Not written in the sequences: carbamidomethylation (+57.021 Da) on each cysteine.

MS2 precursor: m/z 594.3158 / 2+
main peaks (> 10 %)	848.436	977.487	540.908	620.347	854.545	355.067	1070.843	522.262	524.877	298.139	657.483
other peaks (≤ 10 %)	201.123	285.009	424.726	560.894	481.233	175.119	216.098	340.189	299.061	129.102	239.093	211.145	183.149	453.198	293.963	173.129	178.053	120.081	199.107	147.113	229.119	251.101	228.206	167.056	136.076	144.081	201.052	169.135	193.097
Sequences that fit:
* LPEPMAFLNR - 0.90
PTMs: none; Elemental formula: C54H86N14O14S; Calculated monoisotopic mass: 1186.6169 Da; Precursor error: +0.2 ppm; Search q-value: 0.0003; Source protein: Methyltransferase type 11 domain-containing protein (CHLRE_12g503650v5, A8IJL8); Protein positions: 209-218; Organism: Chlamydomonas reinhardtii; Measured neutral mass: 1186.617 Da; Residues whose order the peaks leave open: L1-P2, P4-M5, A6-N9
Fragment annotation: {"y1": 175.119, "y5": 620.347, "y7": 848.436, "y7^2": 424.726, "y8": 977.487, "b2": 211.145, "b3": 340.189, "a2": 183.149, "F immonium": 120.081}

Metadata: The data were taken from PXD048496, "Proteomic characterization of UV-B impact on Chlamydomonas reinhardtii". The sample derives from Chlamydomonas reinhardtii. Sample details: material: cells, membrane-enriched pellet; treatment: UV-B; time: 16 h; medium: High Salt Medium. Protease for the digest: trypsin. Source instrument: Q Exactive HF.